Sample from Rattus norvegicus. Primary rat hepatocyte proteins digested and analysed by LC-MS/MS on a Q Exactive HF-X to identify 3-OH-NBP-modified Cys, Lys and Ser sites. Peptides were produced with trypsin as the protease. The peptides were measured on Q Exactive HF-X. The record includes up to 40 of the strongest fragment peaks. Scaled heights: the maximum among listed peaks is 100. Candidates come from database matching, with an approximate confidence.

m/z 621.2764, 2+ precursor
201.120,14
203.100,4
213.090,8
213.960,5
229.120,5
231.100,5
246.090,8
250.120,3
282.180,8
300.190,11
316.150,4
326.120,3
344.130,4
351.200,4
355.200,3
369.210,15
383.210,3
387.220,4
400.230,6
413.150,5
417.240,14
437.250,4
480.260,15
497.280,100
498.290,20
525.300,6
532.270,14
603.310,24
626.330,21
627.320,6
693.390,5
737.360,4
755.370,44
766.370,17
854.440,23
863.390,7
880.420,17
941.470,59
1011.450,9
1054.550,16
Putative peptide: ETMNYADIER, 0.99
Molecular formula: C51H80N14O20S; Precursor error: -0.9 ppm; Share of listed intensity explained: 22%; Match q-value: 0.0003; Source protein: Dihydrolipoyllysine-residue succinyltransferase component of 2-oxoglutarate dehydrogenase complex, mitochondrial (Dlst, Q01205); Location: 337-346; Protein's organism: Rattus norvegicus; Neutral mass: 1240.538 Da; Peptide ends: one end was not made by the enzyme
What each peak is:
201.120,14 [?]
203.100,4 [a2]
213.090,8 [b2-H2O]
213.960,5 [?]
229.120,5 [?]
231.100,5 [b2]
246.090,8 [?]
250.120,3 [?]
282.180,8 [?]
300.190,11 [?]
316.150,4 [?]
326.120,3 [?]
344.130,4 [b3-H2O]
351.200,4 [?]
355.200,3 [?]
369.210,15 [?]
383.210,3 [?]
387.220,4 [?]
400.230,6 [?]
413.150,5 [?]
417.240,14 [y3]
437.250,4 [?]
480.260,15 [?]
497.280,100 [?]
498.290,20 [?]
525.300,6 [?]
532.270,14 [y4]
603.310,24 [y5]
626.330,21 [?]
627.320,6 [?]
693.390,5 [?]
737.360,4 [?]
755.370,44 [?]
766.370,17 [y6]
854.440,23 [?]
863.390,7 [y7-NH3]
880.420,17 [y7]
941.470,59 [?]
1011.450,9 [y8]
1054.550,16 [?]